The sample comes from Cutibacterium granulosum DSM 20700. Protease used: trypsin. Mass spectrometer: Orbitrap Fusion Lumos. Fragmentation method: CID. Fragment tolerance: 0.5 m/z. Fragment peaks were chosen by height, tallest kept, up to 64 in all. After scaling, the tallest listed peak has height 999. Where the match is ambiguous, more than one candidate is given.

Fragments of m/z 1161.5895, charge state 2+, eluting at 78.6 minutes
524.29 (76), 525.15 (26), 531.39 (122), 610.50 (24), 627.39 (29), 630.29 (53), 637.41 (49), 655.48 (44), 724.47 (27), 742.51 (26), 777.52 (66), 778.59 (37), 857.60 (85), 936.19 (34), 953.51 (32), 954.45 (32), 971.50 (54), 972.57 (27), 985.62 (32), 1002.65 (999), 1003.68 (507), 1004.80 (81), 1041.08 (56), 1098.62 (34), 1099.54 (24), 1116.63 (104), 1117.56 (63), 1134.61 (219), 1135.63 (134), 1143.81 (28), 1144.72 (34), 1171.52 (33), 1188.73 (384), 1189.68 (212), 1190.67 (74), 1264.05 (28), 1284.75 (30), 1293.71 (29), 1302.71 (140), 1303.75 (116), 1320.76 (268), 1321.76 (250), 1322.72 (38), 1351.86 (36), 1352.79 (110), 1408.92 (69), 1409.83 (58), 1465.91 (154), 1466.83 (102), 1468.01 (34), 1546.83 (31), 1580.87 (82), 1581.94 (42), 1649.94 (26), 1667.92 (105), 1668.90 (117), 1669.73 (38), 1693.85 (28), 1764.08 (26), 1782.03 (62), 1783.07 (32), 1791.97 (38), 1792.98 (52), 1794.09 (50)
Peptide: ELLGELSDGGYWPQFVDIVGK (99%)
Modified residues: none | Formula: C108H160N24O33 | Precursor neutral mass: 2321.164 Da
Labelled peaks: b5-H2O+ 524.29 | b5-H2O+ iso1 525.15 | y5+ 531.39 | a6+ 627.39 | b6-H2O+ 637.41 | b6+ 655.48 | b7-H2O+ 724.47 | b7+ 742.51 | y7+ 777.52 | y7+ iso1 778.59 | b8+ 857.60 | b10-H2O+ 953.51 | b10+ 971.50 | b10+ iso1 972.57 | y9-NH3+ 985.62 | y9+ 1002.65 | y9+ iso1 1003.68 | b11-H2O+ 1116.63 | b11-H2O+ iso1 1117.56 | b11+ 1134.61 | b11+ iso1 1135.63 | y10+ 1188.73 | y10+ iso1 1189.68 | b12-H2O+ 1302.71 | b12-H2O+ iso1 1303.75 | b12+ 1320.76 | b12+ iso1 1321.76 | y11+ 1351.86 | y12+ 1408.92 | y12+ iso1 1409.83 | y13+ 1465.91 | y13+ iso1 1466.83 | y14+ 1580.87 | y14+ iso1 1581.94 | y15-H2O+ 1649.94 | y15+ 1667.92 | y15+ iso1 1668.90 | b16+ 1791.97 | b16+ iso1 1792.98